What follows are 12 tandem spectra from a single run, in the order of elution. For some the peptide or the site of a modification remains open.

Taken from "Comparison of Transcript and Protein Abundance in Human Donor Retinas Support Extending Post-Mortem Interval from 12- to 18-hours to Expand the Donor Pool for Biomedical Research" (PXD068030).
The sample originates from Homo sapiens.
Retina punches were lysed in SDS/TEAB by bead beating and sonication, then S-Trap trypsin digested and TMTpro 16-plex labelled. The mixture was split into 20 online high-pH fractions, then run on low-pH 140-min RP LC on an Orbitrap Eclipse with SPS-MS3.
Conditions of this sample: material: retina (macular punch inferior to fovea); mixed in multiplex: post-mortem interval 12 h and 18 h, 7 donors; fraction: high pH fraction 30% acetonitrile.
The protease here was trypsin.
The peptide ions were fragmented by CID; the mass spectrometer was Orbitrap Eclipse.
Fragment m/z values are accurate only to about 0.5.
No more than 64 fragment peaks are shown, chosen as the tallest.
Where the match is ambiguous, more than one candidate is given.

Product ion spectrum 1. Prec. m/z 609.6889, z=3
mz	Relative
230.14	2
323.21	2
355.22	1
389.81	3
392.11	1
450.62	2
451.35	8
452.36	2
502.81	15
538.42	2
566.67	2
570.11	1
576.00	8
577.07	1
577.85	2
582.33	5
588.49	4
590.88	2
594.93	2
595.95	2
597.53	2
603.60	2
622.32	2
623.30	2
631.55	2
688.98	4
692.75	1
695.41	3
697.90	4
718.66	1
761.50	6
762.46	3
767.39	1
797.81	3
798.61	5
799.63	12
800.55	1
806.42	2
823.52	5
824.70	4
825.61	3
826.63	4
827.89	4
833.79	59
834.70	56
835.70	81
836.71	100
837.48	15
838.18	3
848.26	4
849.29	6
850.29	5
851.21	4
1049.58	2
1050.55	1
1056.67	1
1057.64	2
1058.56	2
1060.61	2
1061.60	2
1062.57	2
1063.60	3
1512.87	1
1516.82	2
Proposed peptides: {"[TMTpro]-SVMRPEQIMK[TMTpro]": "90%"}
Peaks accounted for: 502.81 is b6++; 451.35 is y1+; 761.50 is b4-NH3+; 582.33 is y2+; 823.52 is y4+; 688.98 is b9++; 762.46 is b4-NH3+ isotope; 389.81 is b4++; 695.41 is y3+; 1049.58 is y6+; 452.36 is y1+ isotope; 1050.55 is y6+ isotope

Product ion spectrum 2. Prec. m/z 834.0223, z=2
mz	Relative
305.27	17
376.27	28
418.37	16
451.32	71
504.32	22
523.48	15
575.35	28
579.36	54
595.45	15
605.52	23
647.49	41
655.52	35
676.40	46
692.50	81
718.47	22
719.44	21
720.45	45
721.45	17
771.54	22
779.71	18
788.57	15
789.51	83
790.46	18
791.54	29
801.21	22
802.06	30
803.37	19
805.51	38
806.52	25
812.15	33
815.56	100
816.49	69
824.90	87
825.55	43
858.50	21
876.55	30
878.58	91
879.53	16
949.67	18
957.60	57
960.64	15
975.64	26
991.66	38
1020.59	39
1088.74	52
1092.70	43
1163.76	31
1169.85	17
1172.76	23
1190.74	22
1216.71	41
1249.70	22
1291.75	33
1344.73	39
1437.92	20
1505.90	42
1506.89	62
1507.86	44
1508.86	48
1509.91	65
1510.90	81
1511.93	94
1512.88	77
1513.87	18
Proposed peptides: {"[TMTpro]-AQATISVLQK[TMTpro]": "99%"}
Peaks accounted for: 878.58 is y5+; 824.90 is p-H2O++; 789.51 is b5+; 692.50 is y3+; 451.32 is y1+; 957.60 is b7-H2O+; 579.36 is y2+; 1088.74 is b8+; 676.40 is b4+; 1092.70 is y7+; 1216.71 is b9+; 991.66 is y6+; 1291.75 is y9+; 1163.76 is y8+; 876.55 is b6+; 791.54 is y4+; 575.35 is b3+; 376.27 is b1+; 975.64 is b7+; 504.32 is b2+; 771.54 is b5-H2O+; 858.50 is b6-H2O+; 790.46 is b5+ isotope; 879.53 is y5+ isotope

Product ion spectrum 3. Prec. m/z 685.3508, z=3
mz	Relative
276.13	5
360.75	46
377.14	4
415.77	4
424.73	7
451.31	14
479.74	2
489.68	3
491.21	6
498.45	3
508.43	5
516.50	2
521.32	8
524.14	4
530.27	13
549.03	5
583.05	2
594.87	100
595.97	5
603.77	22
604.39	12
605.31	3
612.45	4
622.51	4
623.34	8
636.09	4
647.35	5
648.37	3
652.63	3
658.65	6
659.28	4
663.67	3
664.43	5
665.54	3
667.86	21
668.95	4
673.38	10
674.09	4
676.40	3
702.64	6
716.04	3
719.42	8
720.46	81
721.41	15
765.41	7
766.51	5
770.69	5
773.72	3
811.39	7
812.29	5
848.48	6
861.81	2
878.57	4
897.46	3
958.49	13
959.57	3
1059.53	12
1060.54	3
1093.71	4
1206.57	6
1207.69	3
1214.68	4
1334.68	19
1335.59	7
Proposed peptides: {"[TMTpro]-SC[Carbamidomethyl]C[Carbamidomethyl]VFTFQPN[Deamidated]GK[TMTpro]": "98%"}
Peaks accounted for: 594.87 is b7-H2O++; 720.46 is y4+; 360.75 is y4++; 603.77 is b7++; 667.86 is b8++; 1334.68 is b8+; 721.41 is y4+ isotope; 451.31 is y1+; 530.27 is b6++; 958.49 is b5+; 1059.53 is b6+; 521.32 is b6-H2O++; 623.34 is y3+; 1335.59 is b8+ isotope; 424.73 is y5++; 811.39 is b4+; 848.48 is y5+; 1206.57 is b7+; 508.43 is y2+; 549.03 is y7++; 622.51 is y8++; 1060.54 is b6+ isotope; 1207.69 is b7+ isotope; 959.57 is b5+ isotope; 498.45 is y6++

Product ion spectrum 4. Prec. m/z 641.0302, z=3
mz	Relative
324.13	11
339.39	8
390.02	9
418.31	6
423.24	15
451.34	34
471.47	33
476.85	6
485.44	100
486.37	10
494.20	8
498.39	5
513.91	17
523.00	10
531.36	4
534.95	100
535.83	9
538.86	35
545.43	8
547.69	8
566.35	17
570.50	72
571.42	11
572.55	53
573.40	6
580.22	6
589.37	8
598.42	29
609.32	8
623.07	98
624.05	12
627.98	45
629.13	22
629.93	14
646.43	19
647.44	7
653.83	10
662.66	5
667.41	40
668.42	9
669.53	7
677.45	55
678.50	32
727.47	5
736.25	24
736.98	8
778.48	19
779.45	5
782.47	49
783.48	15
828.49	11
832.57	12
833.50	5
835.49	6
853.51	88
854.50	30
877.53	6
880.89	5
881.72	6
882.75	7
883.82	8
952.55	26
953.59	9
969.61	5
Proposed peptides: {"[TMTpro]-ILDWHVAN[Deamidated]TDK[TMTpro]": "99%"}
Peaks accounted for: 534.95 is b6++; 485.44 is b5++; 853.51 is y5+; 570.50 is b7++; 782.47 is y4+; 627.98 is b8++; 667.41 is y3+; 451.34 is y1+; 854.50 is y5+ isotope; 952.55 is y6+; 736.25 is b10++; 646.43 is b3+; 566.35 is y2+; 783.48 is y4+ isotope; 832.57 is b4+; 668.42 is y3+ isotope; 953.59 is y6+ isotope; 545.43 is y7++; 647.44 is b3+ isotope; 418.31 is b1+; 835.49 is y5-H2O+; 833.50 is b4+ isotope; 969.61 is b5+; 531.36 is b2+

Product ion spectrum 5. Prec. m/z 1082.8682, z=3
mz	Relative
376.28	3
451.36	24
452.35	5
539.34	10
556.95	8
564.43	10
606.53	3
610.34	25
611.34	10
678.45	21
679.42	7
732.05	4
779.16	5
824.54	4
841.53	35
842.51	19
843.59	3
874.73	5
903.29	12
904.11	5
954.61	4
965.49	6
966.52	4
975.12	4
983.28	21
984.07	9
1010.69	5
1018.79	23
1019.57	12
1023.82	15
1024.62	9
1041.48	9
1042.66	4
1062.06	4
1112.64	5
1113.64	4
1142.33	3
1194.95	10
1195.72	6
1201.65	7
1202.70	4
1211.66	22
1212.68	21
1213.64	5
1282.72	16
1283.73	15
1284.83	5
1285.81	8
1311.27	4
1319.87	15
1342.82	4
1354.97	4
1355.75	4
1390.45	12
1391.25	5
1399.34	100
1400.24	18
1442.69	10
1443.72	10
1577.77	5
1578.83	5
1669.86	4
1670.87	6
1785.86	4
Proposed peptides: {"[TMTpro]-AYAPSGNFVAC[Carbamidomethyl]GGLDNM[Oxidation]C[Carbamidomethyl]SIYNLK[TMTpro]": "99%"}
Peaks accounted for: 841.53 is y4+; 610.34 is b3+; 451.36 is y1+; 1018.79 is y15++; 1211.66 is b9+; 678.45 is y3+; 1212.68 is b9+ isotope; 983.28 is y14++; 842.51 is y4+ isotope; 1282.72 is b10+; 1023.82 is b17++; 1283.73 is b10+ isotope; 903.29 is y13++; 564.43 is y2+; 1443.72 is b11+ isotope; 611.34 is b3+ isotope; 1442.69 is b11+; 539.34 is b2+; 556.95 is b8++; 1201.65 is y7+; 965.49 is b7+; 1112.64 is b8+; 1578.83 is y10+ isotope; 1577.77 is y10+; 874.73 is y12++; 779.16 is b13++; 452.35 is y1+ isotope; 1202.70 is y7+ isotope; 954.61 is y5+; 732.05 is y9++; 966.52 is b7+ isotope; 1113.64 is b8+ isotope; 1669.86 is b14+; 824.54 is y4-NH3+; 376.28 is b1+

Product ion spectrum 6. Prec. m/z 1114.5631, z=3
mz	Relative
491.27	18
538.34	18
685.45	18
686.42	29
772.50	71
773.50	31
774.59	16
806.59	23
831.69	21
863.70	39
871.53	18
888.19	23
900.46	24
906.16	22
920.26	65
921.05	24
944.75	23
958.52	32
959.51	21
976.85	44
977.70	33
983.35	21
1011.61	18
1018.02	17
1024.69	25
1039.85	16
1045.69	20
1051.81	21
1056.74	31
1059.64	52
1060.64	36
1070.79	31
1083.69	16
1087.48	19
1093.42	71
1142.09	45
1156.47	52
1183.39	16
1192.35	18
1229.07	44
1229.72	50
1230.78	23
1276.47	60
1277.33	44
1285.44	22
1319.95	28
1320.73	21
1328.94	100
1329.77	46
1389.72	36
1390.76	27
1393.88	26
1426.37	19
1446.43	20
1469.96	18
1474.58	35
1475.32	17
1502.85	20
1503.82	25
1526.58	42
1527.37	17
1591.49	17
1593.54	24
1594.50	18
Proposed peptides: {"[TMTpro]-ADQELM[Oxidation]TYSHDN[Deamidated]IIC[Carbamidomethyl]GITSVSFSK[TMTpro]": "40%", "[TMTpro]-ADQELM[Oxidation]TYSHDNIIC[Carbamidomethyl]GITSVSFSK[TMTpro] isolated at M+1": "30%", "[TMTpro]-ADQ[Deamidated]ELM[Oxidation]TYSHDNIIC[Carbamidomethyl]GITSVSFSK[TMTpro]": "10%", "something unlisted": "20%"}
Peaks accounted for for the leading candidate: 1328.94 is b21++; 772.50 is y4+; 920.26 is b13++; 1059.64 is y7+; 1229.72 is y9+; 1142.09 is b17++; 976.85 is b14++; 863.70 is b12++; 1060.64 is y7+ isotope; 1389.72 is y10+; 958.52 is y6+; 773.50 is y4+ isotope; 1390.76 is y10+ isotope; 1393.88 is b22-H2O++; 806.59 is b11++; 1230.78 is y9+ isotope; 959.51 is y6+ isotope; 1446.43 is b23++; 1502.85 is y11+; 1426.37 is y22++; 538.34 is y2+; 871.53 is y5+; 491.27 is b2+; 685.45 is y3+

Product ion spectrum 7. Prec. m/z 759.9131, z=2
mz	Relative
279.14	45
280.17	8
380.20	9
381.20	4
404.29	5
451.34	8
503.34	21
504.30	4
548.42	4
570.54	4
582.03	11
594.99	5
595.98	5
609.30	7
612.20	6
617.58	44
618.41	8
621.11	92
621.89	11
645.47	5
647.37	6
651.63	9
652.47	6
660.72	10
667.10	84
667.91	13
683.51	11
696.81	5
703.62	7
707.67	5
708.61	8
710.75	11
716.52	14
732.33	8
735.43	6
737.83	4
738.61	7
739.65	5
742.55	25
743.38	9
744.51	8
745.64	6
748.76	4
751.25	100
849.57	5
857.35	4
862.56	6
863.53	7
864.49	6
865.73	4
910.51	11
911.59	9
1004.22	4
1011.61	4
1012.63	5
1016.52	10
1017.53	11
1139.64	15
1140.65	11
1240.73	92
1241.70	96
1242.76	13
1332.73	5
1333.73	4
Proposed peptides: {"[TMTpro]-VVPYFTQTPY": "99%"}
Peaks accounted for: 751.25 is p-H2O++; 1240.73 is b8+; 279.14 is y2+; 503.34 is b2+; 1139.64 is b7+; 1140.65 is b7+ isotope; 910.51 is b5+; 1016.52 is y8+; 380.20 is y3+; 609.30 is y5+; 735.43 is a4+; 404.29 is b1+; 504.30 is b2+ isotope; 1011.61 is b6+

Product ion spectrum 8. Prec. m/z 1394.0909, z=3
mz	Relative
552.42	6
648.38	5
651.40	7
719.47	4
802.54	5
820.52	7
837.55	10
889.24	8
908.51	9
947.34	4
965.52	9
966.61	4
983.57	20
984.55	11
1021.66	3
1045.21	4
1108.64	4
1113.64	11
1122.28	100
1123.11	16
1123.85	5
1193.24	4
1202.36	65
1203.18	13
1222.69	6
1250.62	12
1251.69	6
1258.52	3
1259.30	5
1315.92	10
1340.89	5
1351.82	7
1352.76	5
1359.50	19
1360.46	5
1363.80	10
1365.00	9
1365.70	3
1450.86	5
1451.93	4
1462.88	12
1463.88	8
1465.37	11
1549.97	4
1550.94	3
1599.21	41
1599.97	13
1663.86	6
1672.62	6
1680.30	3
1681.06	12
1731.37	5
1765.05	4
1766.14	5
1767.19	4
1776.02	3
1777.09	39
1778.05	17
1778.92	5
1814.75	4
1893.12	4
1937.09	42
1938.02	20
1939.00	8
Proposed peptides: {"[TMTpro]-TELATYPGIIVSNIC[Carbamidomethyl]PGPVQSNIVENSLAGEVTK[TMTpro] isolated at M+1": "80%", "[TMTpro]-TELATYPGIIVSN[Deamidated]IC[Carbamidomethyl]PGPVQSNIVENSLAGEVTK[TMTpro]": "5%", "something unlisted": "15%"}
Peaks accounted for for the leading candidate: 1122.28 is y19++; 1202.36 is y20++; 1937.09 is b15+; 1599.21 is y28++; 1777.09 is b14+; 983.57 is b6+; 1938.02 is b15+ isotope; 1359.50 is y23++; 1778.05 is b14+ isotope; 1462.88 is b11+; 1250.62 is b9+; 984.55 is b6+ isotope; 1465.37 is y25++; 1363.80 is b10+; 837.55 is y5+; 1315.92 is y22++; 1365.00 is b10+ isotope; 965.52 is b6-H2O+; 908.51 is y6+; 889.24 is b14++; 1463.88 is b11+ isotope; 1351.82 is y10+; 651.40 is y3+; 1663.86 is b13+; 552.42 is y2+; 1222.69 is y9+; 1766.14 is y14+ isotope; 1450.86 is y11+; 648.38 is b3+; 802.54 is b5-H2O+; 1352.76 is y10+ isotope; 1451.93 is y11+ isotope; 1765.05 is y14+; 966.61 is b6-H2O+ isotope; 1108.64 is y8+; 1549.97 is b12+; 719.47 is b4+; 1893.12 is y15+; 1045.21 is y17++; 1193.24 is y20-H2O++; 1680.30 is y29++; 1550.94 is b12+ isotope; 1021.66 is y7+

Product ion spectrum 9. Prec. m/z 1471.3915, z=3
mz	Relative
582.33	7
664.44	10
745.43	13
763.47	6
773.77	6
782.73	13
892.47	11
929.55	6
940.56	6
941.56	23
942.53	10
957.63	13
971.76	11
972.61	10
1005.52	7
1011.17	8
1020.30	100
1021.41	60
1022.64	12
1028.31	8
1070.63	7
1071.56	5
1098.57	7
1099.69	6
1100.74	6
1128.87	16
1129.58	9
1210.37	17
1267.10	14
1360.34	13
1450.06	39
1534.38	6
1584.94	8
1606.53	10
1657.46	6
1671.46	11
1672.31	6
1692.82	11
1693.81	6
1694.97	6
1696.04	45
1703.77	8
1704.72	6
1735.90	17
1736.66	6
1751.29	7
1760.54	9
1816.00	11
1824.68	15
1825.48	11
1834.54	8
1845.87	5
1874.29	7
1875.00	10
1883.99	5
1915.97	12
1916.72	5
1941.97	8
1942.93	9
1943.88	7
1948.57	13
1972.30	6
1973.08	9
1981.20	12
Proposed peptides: {"[TMTpro]-VLM[Oxidation]VEEPSMN[Deamidated]LEWLYGC[Carbamidomethyl]PPPYHTFEEPVYMK[TMTpro] isolated at M+1": "80%", "[TMTpro]-VLM[Oxidation]VEEPSMNLEWLYGC[Carbamidomethyl]PPPYHTFEEPVYMK[TMTpro] isolated at M+2": "5%"}
Deamidation and a 13C precursor both add about 1 Da.
Peaks accounted for for the leading candidate: 1020.30 is y14++; 1696.04 is y25++; 941.56 is y5+; 1210.37 is y17++; 1735.90 is b26++; 1128.87 is y16++; 1824.68 is y27++ or b28-H2O++; 1267.10 is y18++; 745.43 is y3+; 1981.20 is b30++; 1816.00 is y27-H2O++; 971.76 is y13++; 1671.46 is b25++; 892.47 is b5+; 664.44 is b3+; 942.53 is y5+ isotope; 1606.53 is b24++; 1942.93 is y13+ isotope; 1760.54 is y26++; 1584.94 is y10+; 1941.97 is y13+; 1751.29 is y26-H2O++; 1070.63 is y6+; 582.33 is y2+; 1874.29 is y28++; 763.47 is b4+; 1071.56 is y6+ isotope

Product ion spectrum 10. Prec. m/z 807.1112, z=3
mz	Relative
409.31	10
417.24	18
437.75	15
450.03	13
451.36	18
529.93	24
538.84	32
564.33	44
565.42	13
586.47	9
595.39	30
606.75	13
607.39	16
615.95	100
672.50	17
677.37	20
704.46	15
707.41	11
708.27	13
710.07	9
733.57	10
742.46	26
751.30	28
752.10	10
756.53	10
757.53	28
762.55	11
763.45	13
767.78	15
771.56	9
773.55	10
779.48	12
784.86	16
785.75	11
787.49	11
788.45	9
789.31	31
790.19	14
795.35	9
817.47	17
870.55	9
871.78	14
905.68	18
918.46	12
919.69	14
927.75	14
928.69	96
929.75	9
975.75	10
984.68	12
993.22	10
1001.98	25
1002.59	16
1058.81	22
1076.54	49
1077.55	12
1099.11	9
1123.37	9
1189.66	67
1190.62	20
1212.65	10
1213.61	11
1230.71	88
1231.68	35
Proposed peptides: {"[TMTpro]-LGDNLGSDLPNTLQIFLER": "99%"}
Peaks accounted for: 615.95 is y10++; 928.69 is b15++; 1230.71 is y10+; 1189.66 is b9+; 1076.54 is b8+; 564.33 is y4+; 1231.68 is y10+ isotope; 538.84 is b8++; 595.39 is b9++; 751.30 is b12++; 1001.98 is b16++ or y18++; 1058.81 is b17++; 1190.62 is b9+ isotope; 677.37 is y5+; 417.24 is y3+; 817.47 is b5+; 672.50 is y11++; 704.46 is b4+; 919.69 is b15-H2O++; 565.42 is y4+ isotope; 918.46 is y7+; 1077.55 is b8+ isotope; 773.55 is y13++; 586.47 is b9-H2O++; 1123.37 is b18++

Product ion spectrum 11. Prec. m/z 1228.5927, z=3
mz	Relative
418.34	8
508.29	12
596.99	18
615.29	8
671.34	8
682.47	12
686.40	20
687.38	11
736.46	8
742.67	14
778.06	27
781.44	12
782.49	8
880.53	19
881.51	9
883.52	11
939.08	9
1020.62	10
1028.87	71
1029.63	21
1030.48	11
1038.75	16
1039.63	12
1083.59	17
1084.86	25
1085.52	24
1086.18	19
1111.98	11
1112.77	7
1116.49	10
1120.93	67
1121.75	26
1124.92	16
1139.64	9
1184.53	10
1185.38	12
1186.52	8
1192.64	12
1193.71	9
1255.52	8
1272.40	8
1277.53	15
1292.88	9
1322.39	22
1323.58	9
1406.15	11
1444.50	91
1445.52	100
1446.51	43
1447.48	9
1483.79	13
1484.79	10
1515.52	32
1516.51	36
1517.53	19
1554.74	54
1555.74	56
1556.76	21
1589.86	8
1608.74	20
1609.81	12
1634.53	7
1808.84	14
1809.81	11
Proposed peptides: {"[TMTpro]-YTIVVSATASDAAPLQYLAPYSGC[Trioxidation]SMGEYFR": "35%", "something unlisted": "65%"}
Peaks accounted for: 1445.52 is y12+ isotope; 1444.50 is y12+; 1028.87 is b17++; 1120.93 is b19++; 1555.74 is b13+ isotope; 1554.74 is b13+; 1516.51 is y13+ isotope; 1515.52 is y13+; 778.06 is b13++; 1085.52 is b18++; 1608.74 is y30++; 880.53 is b5+; 1483.79 is b12+; 682.47 is b3+; 1192.64 is b9-H2O+; 781.44 is b4+; 1020.62 is b7-H2O+; 1484.79 is b12+ isotope; 1184.53 is y10+; 1139.64 is b8+; 881.51 is b5+ isotope; 1193.71 is b9-H2O+ isotope; 671.34 is y5+

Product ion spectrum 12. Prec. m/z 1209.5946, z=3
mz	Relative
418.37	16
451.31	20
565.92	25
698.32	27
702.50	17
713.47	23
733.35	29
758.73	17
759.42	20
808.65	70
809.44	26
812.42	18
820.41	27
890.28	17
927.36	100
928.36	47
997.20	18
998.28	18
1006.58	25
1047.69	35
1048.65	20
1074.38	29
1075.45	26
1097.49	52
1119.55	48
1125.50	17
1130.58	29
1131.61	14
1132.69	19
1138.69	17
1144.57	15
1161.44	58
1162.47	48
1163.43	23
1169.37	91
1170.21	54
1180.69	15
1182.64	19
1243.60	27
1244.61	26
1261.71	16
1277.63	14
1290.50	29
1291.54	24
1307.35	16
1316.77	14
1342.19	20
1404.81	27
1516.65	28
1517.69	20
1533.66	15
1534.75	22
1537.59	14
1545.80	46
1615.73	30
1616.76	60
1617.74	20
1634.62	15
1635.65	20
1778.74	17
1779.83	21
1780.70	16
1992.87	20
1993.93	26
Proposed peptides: {"[TMTpro]-LWESPNVLC[Carbamidomethyl]LVYDVTNEESFN[Deamidated]NC[Carbamidomethyl]SK[TMTpro]": "85%", "[TMTpro]-LWESPNVLC[Carbamidomethyl]LVYDVTNEESFNN[Deamidated]C[Carbamidomethyl]SK[TMTpro]": "10%"}
Localization is not certain.
Peaks accounted for for the leading candidate: 927.36 is y5+; 1169.37 is b17++; 808.65 is b11++; 1161.44 is y7+; 1162.47 is y7+ isotope; 928.36 is y5+ isotope; 1047.69 is b15++; 1615.73 is b11+; 733.35 is b3+; 1074.38 is y6+; 1130.58 is b7+; 1290.50 is y8+; 1516.65 is b10+; 698.32 is y3+; 820.41 is b4+; 1243.60 is b8+; 1244.61 is b8+ isotope; 1993.93 is b14+ isotope; 565.92 is b7++; 1006.58 is y14++; 1291.54 is y8+ isotope; 1779.83 is b12+ isotope; 451.31 is y1+; 1992.87 is b14+; 1517.69 is b10+ isotope; 997.20 is b14++; 812.42 is y4+; 702.50 is b9++; 890.28 is b12++; 1778.74 is b12+; 1533.66 is y10+; 1634.62 is y11+; 1131.61 is b7+ isotope